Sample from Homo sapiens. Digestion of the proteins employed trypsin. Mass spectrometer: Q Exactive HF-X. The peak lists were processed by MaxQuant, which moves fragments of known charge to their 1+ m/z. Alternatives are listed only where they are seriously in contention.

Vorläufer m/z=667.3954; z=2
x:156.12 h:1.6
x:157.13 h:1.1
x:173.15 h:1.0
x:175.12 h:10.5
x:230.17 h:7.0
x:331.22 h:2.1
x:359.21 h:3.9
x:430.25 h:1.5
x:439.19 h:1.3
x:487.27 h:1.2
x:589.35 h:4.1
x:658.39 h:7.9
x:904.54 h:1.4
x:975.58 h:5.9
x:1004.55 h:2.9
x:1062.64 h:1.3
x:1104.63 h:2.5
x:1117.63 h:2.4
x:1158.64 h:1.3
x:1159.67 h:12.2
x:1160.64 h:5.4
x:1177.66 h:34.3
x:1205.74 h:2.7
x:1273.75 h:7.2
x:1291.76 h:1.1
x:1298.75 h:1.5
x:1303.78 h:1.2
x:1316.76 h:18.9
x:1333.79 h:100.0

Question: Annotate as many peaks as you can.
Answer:
| m/z | ion |
|---|---|
| 175.12 | y1 +R |
| 904.54 | y6 |
| 975.58 | y7 +A |
| 359.21 | b1 +[+229.1629]-E |
| 430.25 | b2 +A |
| 487.27 | b3 +G |
| 1159.67 | b7 |
| 331.22 | a1 |
| 658.39 | p-H2O++ |
| 1333.79 | p |
| 230.17 | intact tag |

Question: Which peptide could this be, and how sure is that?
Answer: [+229.1629]-EAGISK[+229.1629]DR
Confidence: 98%
Other contenders: none

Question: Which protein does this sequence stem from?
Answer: Transaldolase (TALDO1, P37837), residues 131 to 138.

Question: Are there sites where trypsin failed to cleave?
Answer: Yes, 1; the enzyme did not cut after K6.